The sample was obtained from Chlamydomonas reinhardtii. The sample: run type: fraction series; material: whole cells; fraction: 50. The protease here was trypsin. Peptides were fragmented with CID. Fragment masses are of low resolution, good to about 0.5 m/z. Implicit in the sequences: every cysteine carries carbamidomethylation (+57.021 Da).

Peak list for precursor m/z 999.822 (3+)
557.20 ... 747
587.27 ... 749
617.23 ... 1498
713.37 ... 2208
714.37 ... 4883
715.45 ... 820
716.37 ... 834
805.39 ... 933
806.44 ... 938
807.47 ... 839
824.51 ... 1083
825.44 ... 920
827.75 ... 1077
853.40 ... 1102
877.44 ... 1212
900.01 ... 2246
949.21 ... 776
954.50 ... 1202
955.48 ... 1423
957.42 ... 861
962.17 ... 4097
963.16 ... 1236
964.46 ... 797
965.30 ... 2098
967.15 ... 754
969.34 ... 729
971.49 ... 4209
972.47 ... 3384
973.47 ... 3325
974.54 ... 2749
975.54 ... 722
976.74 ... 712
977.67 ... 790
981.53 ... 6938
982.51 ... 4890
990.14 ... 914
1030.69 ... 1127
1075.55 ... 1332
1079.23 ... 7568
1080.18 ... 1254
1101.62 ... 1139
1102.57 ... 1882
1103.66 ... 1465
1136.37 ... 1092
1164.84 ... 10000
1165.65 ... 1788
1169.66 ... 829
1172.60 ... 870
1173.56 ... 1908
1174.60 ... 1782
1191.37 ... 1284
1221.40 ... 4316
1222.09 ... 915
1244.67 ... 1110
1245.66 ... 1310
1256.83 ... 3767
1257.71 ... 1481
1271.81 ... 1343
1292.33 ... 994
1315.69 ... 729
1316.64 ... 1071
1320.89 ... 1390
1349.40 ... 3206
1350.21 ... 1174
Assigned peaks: 617.23 is y5, 716.37 is y6, 853.40 is y7, 954.50 is y8, 1169.66 is y11, 962.17 is y18 2+, 1030.69 is y19 2+, 1079.23 is y20 2+, 1136.37 is y21 2+, 1164.84 is y22 2+, 1221.40 is y23 2+, 1256.83 is y24 2+, 1292.33 is y25 2+, 1320.89 is y26 2+, 1349.40 is y27 2+, 900.01 is y27 3+, 557.20 is b8, 1075.55 is b13, 1172.60 is b14, 587.27 is b14 2+, 1191.37 is b26 2+
Suggested sequence: SGGVGGAAIGNPHPVQGLQMGASTHVCPQGR [99%]
Modifications: only the fixed ones; Molecular formula: C124H201N43O40S2; Matched intensity: 41%; Bond coverage: 16 of 30; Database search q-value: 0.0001; Species: Chlamydomonas reinhardtii